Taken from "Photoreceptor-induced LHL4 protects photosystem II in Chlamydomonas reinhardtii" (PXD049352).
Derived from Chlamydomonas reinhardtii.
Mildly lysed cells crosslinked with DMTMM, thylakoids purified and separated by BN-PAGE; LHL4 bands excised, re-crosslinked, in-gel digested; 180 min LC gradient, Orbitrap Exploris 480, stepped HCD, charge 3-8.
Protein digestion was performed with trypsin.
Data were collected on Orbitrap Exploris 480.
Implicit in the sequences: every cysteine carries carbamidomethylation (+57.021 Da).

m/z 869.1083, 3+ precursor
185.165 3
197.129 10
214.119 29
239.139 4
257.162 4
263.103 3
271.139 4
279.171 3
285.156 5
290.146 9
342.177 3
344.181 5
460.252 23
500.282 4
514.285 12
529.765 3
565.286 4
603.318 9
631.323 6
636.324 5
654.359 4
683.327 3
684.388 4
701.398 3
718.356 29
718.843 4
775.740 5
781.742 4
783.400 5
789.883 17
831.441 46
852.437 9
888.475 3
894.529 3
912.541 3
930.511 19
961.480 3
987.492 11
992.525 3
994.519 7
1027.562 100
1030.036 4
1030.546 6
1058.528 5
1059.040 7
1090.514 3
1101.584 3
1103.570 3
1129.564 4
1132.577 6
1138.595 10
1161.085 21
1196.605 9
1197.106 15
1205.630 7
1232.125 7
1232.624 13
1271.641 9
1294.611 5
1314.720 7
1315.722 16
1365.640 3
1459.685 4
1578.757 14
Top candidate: AAAAGFEKGIDRFDEPVLSMRPLD, probability 99%
PTMs: none
Calculated monoisotopic mass: 2604.3006 Da
Share of listed intensity explained: 69%
Bonds covered: 14 of 23
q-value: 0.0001
Protein match: Photosystem II CP43 reaction center protein (psbC, P10898)
Organism: Chlamydomonas reinhardtii
Annotated peaks: 197.129 (internal PV), 214.119 (b3), 257.162 (a4), 263.103 (internal FD), 271.139 (internal AAAG), 285.156 (b4), 342.177 (b5), 344.181 (y3), 500.282 (y4), 514.285 (y9++), 631.323 (y5), 636.324 (y11++), 684.388 (internal PVLSMR), 718.356 (y6), 789.883 (b15++), 831.441 (y7), 930.511 (y8), 994.519 (y17++), 1027.562 (y9), 1059.040 (y18++), 1132.577 (y19++), 1138.595 (y10-H2O), 1161.085 (y20++), 1196.605 (y21++), 1197.106 (y21++ iso1), 1232.125 (y22++), 1232.624 (y22++ iso1), 1271.641 (y11), 1578.757 (b15)